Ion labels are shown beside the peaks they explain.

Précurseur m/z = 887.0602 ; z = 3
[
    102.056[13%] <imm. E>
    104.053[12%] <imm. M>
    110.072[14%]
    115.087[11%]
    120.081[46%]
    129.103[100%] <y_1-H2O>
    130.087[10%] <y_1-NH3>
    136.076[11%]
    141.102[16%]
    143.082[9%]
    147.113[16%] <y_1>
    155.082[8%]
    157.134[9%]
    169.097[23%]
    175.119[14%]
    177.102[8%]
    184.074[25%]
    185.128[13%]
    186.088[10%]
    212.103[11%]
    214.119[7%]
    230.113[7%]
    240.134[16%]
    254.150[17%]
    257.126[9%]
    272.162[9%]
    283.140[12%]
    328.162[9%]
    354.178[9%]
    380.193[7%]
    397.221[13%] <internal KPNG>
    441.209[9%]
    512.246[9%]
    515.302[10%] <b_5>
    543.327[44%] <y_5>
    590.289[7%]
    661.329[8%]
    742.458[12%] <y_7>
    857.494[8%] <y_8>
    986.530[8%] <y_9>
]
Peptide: KLMAATQEES(+79.97)DEEMEDAKPNGKK - 55%; else KLMAAT(+79.97)QEESDEEMEDAKPNGKK - 35%
The doubt is over which residue is modified.
Protein match: FK506-binding protein 4 (fkr-4, Q7SCN0) | Protein positions: 115-137 | Species: Neurospora crassa | Observed mass: 2658.159 Da

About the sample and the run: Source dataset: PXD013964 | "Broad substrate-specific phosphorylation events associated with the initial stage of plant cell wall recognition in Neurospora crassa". This one is from Neurospora crassa. Sample conditions: strain: FGSC 2489; genotype: wild type; medium: Vogel's salts, pre-grown on 2% sucrose; treatment: D-galacturonic acid + L-rhamnose; dose: 1 mM each; time: 2 minute; extract: IMAC phosphopeptide enrichment. Protease: trypsin. Measurements were performed with Q Exactive as the instrument.